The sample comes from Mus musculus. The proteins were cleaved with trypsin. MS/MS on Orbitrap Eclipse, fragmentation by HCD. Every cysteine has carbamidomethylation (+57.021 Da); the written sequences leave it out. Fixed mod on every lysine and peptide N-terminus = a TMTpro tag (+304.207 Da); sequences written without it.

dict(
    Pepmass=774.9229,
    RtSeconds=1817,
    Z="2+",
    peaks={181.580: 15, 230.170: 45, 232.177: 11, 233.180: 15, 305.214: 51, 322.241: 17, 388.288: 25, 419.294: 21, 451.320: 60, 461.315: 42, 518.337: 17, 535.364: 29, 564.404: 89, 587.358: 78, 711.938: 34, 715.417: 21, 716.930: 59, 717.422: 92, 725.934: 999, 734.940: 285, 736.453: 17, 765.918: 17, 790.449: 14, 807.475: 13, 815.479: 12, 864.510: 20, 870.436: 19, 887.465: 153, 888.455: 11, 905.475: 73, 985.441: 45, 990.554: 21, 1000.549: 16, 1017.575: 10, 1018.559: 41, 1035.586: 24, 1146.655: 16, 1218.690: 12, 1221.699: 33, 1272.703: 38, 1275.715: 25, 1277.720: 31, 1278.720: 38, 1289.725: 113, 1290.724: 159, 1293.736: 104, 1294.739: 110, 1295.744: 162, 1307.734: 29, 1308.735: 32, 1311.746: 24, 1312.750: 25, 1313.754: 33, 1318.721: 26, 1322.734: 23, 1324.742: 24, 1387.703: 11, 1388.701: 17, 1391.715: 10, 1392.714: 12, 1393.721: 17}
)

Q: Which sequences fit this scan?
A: RGS(+79.97)QGDIK
Assignment confidence: firm, 99%

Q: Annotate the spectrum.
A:
- prec-H3PO4^2, 725.934
- b6-H3PO4, 887.465
- y2, 564.404
- b3-H3PO4, 587.358
- y1, 451.320
- tag ion, 305.214
- b6, 985.441
- b1, 461.315
- y7-H3PO4, 990.554
- b4-H3PO4, 715.417
- y5, 864.510
- y4, 736.453
- prec-H2O^2, 765.918
- b2, 518.337
- b7-H3PO4, 1000.549

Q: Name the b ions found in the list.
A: b1, b2 and b6.